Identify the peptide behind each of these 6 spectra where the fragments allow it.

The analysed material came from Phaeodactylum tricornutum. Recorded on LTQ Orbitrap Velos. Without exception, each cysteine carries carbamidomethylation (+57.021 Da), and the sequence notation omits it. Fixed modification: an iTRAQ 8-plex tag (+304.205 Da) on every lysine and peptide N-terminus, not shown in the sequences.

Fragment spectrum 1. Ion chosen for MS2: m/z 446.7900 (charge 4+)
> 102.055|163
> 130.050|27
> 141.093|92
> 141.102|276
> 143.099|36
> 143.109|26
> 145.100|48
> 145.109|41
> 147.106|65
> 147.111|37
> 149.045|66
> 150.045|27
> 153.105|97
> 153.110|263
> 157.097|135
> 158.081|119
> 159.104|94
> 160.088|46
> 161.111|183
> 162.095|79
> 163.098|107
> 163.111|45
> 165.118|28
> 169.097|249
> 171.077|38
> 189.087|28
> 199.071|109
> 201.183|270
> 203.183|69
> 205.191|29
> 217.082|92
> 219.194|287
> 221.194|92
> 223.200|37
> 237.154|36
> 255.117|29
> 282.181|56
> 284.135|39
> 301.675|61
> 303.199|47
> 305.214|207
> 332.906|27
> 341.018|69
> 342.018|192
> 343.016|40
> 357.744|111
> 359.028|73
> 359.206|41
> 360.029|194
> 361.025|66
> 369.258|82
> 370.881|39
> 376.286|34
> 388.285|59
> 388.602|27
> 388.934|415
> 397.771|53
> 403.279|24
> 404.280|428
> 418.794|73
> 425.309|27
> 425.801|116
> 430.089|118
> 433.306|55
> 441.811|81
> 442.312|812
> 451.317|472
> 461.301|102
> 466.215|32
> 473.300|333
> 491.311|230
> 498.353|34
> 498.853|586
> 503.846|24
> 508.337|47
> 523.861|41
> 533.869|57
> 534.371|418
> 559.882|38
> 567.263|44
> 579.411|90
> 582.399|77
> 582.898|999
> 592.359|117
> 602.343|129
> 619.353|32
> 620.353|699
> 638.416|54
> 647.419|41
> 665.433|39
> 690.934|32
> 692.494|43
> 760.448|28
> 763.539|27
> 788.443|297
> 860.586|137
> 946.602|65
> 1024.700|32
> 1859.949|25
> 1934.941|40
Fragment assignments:
m/z 451.317: y1 +K
m/z 442.312: y2++ +K
m/z 498.853: y3++ +I
m/z 332.906: y3+++
m/z 534.371: y4++ +A
m/z 582.898: y5++ +P
m/z 388.934: y5+++
m/z 647.419: y6++ +E
m/z 690.934: y7++ +S
m/z 404.280: b1 +V
m/z 491.311: b2 +S
m/z 620.353: b3 +E
m/z 788.443: b5 +PA
m/z 433.306: y1-H2O
m/z 638.416: y6-H2O++
m/z 473.300: b2-H2O
m/z 602.343: b3-H2O
m/z 376.286: a1
m/z 592.359: a3
m/z 760.448: a5
m/z 141.102: internal PA-CO
m/z 169.097: internal PA
m/z 189.087: internal SE-CO
m/z 199.071: internal SE-H2O
m/z 217.082: internal SE
m/z 282.181: internal PAI
m/z 102.055: immonium E
m/z 305.214: whole tag
Putative peptide: VSEPAIKK (99%)
Chemical formula: C60[13C]21H142N19[15N]3O21; Share of listed intensity explained: 59%

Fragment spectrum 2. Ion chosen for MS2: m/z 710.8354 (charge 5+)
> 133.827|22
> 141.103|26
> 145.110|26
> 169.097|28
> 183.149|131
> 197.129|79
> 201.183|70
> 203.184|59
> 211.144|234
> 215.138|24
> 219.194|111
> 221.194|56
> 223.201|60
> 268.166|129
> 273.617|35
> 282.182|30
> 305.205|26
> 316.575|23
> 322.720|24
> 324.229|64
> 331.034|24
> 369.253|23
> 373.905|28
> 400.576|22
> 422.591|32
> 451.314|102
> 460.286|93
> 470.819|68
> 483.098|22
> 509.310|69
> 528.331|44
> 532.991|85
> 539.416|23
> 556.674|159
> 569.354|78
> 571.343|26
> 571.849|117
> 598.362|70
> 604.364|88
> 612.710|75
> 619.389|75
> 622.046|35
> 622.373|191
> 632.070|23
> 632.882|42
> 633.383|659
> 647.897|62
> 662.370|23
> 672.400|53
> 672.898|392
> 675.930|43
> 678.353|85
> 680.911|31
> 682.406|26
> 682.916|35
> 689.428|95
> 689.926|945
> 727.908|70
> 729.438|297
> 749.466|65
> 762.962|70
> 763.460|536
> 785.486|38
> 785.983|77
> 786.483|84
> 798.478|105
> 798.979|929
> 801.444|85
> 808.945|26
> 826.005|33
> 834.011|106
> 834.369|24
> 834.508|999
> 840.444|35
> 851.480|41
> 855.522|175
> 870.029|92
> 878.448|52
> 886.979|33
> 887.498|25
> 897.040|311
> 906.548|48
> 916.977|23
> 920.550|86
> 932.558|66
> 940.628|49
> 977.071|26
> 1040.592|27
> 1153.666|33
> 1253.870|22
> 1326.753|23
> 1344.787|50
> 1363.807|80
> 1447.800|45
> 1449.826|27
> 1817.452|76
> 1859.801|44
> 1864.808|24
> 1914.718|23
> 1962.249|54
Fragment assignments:
m/z 451.314: y1 +K
m/z 940.628: y3 +GK
m/z 470.819: y3++
m/z 528.331: y4++ +D
m/z 571.849: y5++ +S
m/z 622.373: y6++ +T
m/z 1344.787: y7 +T
m/z 672.898: y7++
m/z 729.438: y8++ +I
m/z 785.983: y9++ +L
m/z 834.508: y10++ +P
m/z 556.674: y10+++
m/z 870.029: y11++ +A
m/z 920.550: y12++ +T
m/z 369.253: b1++ +K
m/z 569.354: b5++
m/z 633.383: b6++ +Q
m/z 689.926: b7++ +L
m/z 763.460: b8++ +F
m/z 798.979: b9++ +A
m/z 855.522: b10++ +L
m/z 826.005: y10-NH3++
m/z 680.911: b7-H2O++
m/z 897.040: b11-H2O++
m/z 932.558: b12-H2O++
m/z 141.103: internal AP-CO
m/z 169.097: internal AP
m/z 183.149: internal PL-CO
m/z 197.129: internal LT-H2O
m/z 211.144: internal PL
m/z 215.138: internal LT
m/z 282.182: internal APL
m/z 324.229: internal PLI
m/z 305.205: whole tag
m/z 786.483: y9++ 13C
Putative peptide: KLESAQLFALTAPLITTSDGKK picked at isotope +1 (99%)
Chemical formula: C133[13C]28H274N38[15N]4O45; Share of listed intensity explained: 69%

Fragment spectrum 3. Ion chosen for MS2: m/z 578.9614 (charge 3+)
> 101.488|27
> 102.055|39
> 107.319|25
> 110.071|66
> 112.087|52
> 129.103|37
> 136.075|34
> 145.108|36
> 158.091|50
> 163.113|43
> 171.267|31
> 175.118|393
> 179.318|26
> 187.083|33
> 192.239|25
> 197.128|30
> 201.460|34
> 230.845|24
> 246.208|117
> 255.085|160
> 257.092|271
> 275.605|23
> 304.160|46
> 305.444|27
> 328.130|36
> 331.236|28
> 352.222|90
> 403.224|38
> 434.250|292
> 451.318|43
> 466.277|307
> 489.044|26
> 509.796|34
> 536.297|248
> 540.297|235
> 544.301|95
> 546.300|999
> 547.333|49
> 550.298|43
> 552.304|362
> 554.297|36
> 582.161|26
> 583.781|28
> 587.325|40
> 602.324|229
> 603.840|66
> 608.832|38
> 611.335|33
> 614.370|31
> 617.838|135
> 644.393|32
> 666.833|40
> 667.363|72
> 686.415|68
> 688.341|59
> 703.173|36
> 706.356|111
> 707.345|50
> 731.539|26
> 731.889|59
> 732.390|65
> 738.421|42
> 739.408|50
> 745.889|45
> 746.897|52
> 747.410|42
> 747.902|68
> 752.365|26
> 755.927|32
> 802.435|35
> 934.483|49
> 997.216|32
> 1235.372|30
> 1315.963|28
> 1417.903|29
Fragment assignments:
m/z 175.118: y1 +R
m/z 304.160: y2 +E
m/z 403.224: y3 +V
m/z 550.298: y4 +F
m/z 434.250: b1 +E
m/z 547.333: b2 +L
m/z 352.222: b3++ +R
m/z 466.277: b5++ +LD
m/z 509.796: b6++ +S
m/z 666.833: b8++ +S(ph)F
m/z 158.091: y1-NH3
m/z 706.356: y6-H3PO4
m/z 934.483: y8-H3PO4
m/z 602.324: y10-H3PO4++
m/z 686.415: b3-NH3
m/z 544.301: b7-H3PO4++
m/z 617.838: b8-H3PO4++
m/z 667.363: b9-H3PO4++
m/z 707.345: b9-H2O++
m/z 731.889: b10-H3PO4++
m/z 546.300: precursor-H3PO4+++
m/z 102.055: immonium E
m/z 112.087: immonium R-NH3
m/z 732.390: b10-H3PO4++ 13C
Putative peptide: ELRLDSS(ph)FVER (70%) / ELRLDS(ph)SFVER (25%)
Localization is not certain.

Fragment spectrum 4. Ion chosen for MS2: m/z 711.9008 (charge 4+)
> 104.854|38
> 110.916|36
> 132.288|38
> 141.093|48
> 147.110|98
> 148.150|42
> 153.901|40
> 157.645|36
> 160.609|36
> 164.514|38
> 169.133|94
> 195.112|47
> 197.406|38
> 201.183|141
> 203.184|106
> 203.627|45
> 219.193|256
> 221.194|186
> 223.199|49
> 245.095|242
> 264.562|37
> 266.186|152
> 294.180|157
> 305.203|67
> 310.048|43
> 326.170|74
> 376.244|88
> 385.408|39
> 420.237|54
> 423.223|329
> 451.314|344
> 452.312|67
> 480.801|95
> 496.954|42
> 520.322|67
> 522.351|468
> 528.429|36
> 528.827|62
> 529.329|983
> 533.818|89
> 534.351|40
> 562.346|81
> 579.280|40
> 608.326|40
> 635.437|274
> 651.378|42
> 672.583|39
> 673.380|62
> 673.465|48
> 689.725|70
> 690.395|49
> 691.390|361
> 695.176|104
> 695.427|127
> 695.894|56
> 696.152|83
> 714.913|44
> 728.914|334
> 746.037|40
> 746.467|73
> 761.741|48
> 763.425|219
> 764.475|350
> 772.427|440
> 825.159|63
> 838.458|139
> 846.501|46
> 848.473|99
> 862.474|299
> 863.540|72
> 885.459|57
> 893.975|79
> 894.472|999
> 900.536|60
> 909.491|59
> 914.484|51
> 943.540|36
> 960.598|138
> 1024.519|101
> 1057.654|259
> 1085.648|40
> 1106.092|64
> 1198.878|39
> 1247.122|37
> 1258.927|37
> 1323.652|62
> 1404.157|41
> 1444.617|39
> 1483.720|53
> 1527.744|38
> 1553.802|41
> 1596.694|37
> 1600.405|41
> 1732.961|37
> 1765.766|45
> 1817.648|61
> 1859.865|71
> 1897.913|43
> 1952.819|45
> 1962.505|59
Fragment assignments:
m/z 451.314: y1 +K
m/z 522.351: y2 +A
m/z 635.437: y3 +L
m/z 764.475: y4 +E
m/z 863.540: y5 +V
m/z 960.598: y6 +P
m/z 480.801: y6++
m/z 1057.654: y7 +P
m/z 529.329: y7++
m/z 651.378: y9++ +PM(ox)
m/z 761.741: y15+++
m/z 376.244: b1 +A
m/z 562.346: b3 +SV
m/z 691.390: b4 +E
m/z 838.458: b5 +F
m/z 909.491: b6 +A
m/z 1024.519: b7 +D
m/z 728.914: b8++ +K
m/z 772.427: b9++ +S
m/z 894.472: b11++ +PM(ox)
m/z 746.467: y4-H2O
m/z 520.322: y7-H2O++
m/z 673.380: b4-H2O
m/z 763.425: b9-H2O++
m/z 885.459: b11-H2O++
m/z 534.351: a3
m/z 695.894: precursor-CH4SO++++
m/z 195.112: internal PP
m/z 245.095: internal PM(ox)
m/z 294.180: internal PPV
m/z 326.170: internal PVE
m/z 423.223: internal PPVE
m/z 452.312: y1 13C
m/z 696.152: precursor-CH4SO++++ 13C
Putative peptide: ASVEFADKSPM(ox)PPVELAK (90%) / ASVEFADKSP(ox)MPPVELAK (10%)
Localization is not certain.
Chemical formula: C107[13C]21H210N29[15N]3O37S; Share of listed intensity explained: 63%

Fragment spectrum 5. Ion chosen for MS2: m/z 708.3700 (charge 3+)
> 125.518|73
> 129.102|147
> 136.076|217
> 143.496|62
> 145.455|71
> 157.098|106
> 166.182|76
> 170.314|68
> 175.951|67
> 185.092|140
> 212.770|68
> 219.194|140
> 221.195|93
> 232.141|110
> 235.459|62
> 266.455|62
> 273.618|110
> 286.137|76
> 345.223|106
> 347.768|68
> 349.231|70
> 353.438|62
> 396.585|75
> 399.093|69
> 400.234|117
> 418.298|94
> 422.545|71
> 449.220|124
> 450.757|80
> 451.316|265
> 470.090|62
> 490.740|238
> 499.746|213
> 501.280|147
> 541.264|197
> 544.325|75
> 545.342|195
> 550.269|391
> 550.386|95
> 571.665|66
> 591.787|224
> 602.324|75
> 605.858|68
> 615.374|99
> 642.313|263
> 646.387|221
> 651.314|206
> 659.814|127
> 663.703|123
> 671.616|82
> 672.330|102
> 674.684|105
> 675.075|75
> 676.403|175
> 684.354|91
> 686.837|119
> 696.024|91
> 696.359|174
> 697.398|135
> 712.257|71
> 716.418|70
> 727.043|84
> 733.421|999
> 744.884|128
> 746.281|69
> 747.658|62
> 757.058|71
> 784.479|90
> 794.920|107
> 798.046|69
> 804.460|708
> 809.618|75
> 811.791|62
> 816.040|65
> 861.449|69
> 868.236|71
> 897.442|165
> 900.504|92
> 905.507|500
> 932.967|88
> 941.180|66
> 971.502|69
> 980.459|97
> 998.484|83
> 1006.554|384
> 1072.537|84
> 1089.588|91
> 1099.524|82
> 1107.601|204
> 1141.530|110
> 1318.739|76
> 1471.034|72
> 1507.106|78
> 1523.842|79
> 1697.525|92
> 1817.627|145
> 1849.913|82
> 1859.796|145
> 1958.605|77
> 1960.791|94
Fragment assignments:
m/z 232.141: y2 +GR
m/z 345.223: y3 +L
m/z 545.342: y5 +SI
m/z 646.387: y6 +T
m/z 733.421: y7 +S
m/z 804.460: y8 +A
m/z 905.507: y9 +T
m/z 1006.554: y10 +T
m/z 1107.601: y11 +T
m/z 550.269: y16+++
m/z 418.298: b1 +L
m/z 642.313: b3 +GS(ph)
m/z 1089.588: y11-H2O
m/z 615.374: b4-H3PO4
m/z 897.442: b6-H2O
m/z 998.484: b7-H2O
Putative peptide: LGS(ph)ATTTTTTASTSILGR (95%)
Chemical formula: C78[13C]7H152N24[15N]O35P; Share of listed intensity explained: 35%

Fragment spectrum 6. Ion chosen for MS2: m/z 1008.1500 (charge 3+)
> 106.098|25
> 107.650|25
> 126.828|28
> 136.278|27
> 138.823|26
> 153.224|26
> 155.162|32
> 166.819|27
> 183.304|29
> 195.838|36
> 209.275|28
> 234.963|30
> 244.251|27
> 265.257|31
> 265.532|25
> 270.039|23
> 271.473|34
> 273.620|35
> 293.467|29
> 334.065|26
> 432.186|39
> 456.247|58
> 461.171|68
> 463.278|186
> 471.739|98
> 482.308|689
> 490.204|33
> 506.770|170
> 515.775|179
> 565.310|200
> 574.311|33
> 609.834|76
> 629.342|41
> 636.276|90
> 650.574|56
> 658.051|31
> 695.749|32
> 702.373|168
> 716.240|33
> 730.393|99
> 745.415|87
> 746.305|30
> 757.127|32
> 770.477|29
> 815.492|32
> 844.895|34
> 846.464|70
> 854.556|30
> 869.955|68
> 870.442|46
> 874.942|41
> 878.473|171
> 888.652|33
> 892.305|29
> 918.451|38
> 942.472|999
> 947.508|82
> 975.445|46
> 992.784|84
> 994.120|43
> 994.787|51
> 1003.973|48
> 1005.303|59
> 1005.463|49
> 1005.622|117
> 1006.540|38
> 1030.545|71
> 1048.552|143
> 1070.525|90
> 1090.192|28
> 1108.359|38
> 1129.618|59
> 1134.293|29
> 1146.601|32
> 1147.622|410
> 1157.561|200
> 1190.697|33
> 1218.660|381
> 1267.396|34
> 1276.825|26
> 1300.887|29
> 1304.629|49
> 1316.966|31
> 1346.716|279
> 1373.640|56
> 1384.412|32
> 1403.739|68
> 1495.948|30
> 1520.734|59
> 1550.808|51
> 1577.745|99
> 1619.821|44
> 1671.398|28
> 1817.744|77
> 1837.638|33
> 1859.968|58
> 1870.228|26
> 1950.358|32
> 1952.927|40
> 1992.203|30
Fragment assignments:
m/z 482.308: y4
m/z 629.342: y5 +M(ox)
m/z 730.393: y6 +T
m/z 942.472: y8 +PD
m/z 471.739: y8++
m/z 1070.525: y9 +Q
m/z 1157.561: y10 +S
m/z 1304.629: y11 +F
m/z 463.278: b2 +GT
m/z 745.415: b5 +PGQ
m/z 846.464: b6 +T
m/z 947.508: b7 +T
m/z 1048.552: b8 +T
m/z 1147.622: b9 +V
m/z 1218.660: b10 +A
m/z 1346.716: b11 +Q
m/z 1403.739: b12 +G
m/z 1550.808: b13 +F
m/z 878.473: y8-CH4SO
m/z 1006.540: y9-CH4SO
m/z 1373.640: y12-H3PO4
m/z 1520.734: y13-H3PO4
m/z 1577.745: y14-H3PO4
m/z 1030.545: b8-H2O
m/z 1129.618: b9-H2O
m/z 1619.821: b14-H3PO4
m/z 461.171: internal PDTM(ox)
Putative peptide: GTPGQTTTVAQGFS(ph)FSQPDTM(ox)PPRL picked at isotope +1 (99%)
Chemical formula: C121[13C]7H202N34[15N]O45PS; Share of listed intensity explained: 58%